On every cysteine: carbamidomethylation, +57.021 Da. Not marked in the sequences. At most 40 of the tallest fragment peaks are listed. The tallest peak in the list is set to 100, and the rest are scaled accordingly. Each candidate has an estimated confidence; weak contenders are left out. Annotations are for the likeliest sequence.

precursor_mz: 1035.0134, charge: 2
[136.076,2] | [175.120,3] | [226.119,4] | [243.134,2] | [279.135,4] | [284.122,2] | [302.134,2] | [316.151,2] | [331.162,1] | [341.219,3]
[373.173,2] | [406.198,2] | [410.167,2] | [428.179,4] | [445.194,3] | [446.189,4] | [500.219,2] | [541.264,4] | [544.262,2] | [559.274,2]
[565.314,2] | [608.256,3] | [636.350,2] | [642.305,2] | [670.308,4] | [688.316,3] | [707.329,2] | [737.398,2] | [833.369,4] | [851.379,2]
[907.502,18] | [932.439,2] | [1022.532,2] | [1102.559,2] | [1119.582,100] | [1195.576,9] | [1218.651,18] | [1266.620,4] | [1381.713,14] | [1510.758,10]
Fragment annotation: 136.08 imm. Y | 175.12 y1 | 226.12 b3-H2O | 243.13 internal IE | 302.13 internal VSD | 316.15 internal SDI | 331.16 b4 | 406.20 internal IEY | 428.18 b5-H2O | 445.19 internal SDIE | 446.19 b5 | 541.26 b6-H2O | 559.27 b6 | 565.31 y5 | 636.35 y6 | 670.31 b7-H2O | 688.32 b7 | 737.40 y7 | 833.37 b8-H2O | 851.38 b8 | 907.50 y9 | 932.44 b9-H2O | 1022.53 y10 | 1102.56 y11-NH3 | 1119.58 y11 | 1218.65 y12 | 1381.71 y13 | 1510.76 y14
Likeliest peptide: GSVSDIEYVPDGLTASFGVR, very high
Elemental formula: C91H141N23O32; Theoretical neutral mass: 2068.0113 Da; Mass error: +0.5 ppm; Explained intensity: 86%; Bond coverage: 12 of 19; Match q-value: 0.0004; Protein match: Flagellar attachment zone protein 1 conserved domain-containing protein (1F7.250, Q586D0)

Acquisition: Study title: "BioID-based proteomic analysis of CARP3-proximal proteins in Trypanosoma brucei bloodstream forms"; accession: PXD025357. Sample origin: Trypanosoma brucei. The sample: material: cells; time: bloodstream form. For digestion, trypsin was used. Mass spectrometer: Q Exactive. Multiply charged fragments may be listed at their singly charged m/z, since the data were charge-deconvoluted.